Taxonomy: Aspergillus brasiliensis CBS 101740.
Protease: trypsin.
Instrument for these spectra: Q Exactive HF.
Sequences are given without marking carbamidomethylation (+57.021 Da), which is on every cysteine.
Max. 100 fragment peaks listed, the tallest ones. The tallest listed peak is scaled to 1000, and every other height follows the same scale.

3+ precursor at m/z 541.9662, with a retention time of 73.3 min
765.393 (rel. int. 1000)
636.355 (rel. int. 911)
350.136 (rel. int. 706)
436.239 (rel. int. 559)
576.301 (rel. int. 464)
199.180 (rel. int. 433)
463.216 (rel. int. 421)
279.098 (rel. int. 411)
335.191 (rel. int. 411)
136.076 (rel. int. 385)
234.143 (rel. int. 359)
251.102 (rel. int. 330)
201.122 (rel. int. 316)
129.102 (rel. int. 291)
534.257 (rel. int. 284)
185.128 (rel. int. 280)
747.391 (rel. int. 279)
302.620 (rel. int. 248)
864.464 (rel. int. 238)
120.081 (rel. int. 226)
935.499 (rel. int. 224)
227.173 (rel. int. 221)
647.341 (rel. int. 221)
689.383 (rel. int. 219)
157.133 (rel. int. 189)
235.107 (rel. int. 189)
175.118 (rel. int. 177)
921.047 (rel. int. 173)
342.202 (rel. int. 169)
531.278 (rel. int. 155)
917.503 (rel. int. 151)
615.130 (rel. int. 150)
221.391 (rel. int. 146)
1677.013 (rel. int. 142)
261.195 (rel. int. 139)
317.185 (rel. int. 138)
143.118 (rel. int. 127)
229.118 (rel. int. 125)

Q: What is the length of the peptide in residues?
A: The peptide has 15 residues.

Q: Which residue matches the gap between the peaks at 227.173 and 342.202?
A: The separation is 115.029, consistent with aspartate (D) at residue mass 115.027.

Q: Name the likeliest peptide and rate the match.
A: LLDYAIAVETVTTSK
Est. probability: 0.99

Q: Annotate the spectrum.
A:
  129.10 y1-H2O
  136.08 immonium Y
  157.13 internal AI-CO
  185.13 internal AI
  199.18 a2
  201.12 internal TV
  227.17 b2
  229.12 internal LD
  234.14 y2
  235.11 internal YA
  251.10 internal DY-CO
  279.10 internal DY
  317.19 y3-H2O
  335.19 y3
  342.20 b3
  350.14 internal DYA
  436.24 y4
  463.22 internal LDYA
  576.30 b5
  636.36 y6
  689.38 b6
  747.39 y7-H2O
  765.39 y7
  864.46 y8
  935.50 y9

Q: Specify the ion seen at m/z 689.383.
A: m/z 689.383 corresponds to b6, i.e. the first 6 residues (LLDYAI), charge 1+.

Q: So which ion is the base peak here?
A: That's y7 at m/z 765.393, in other words the last 7 residues (ETVTTSK), charge 1+.

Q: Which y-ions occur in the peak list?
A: y2, y3, y4, y6, y7, y8 and y9.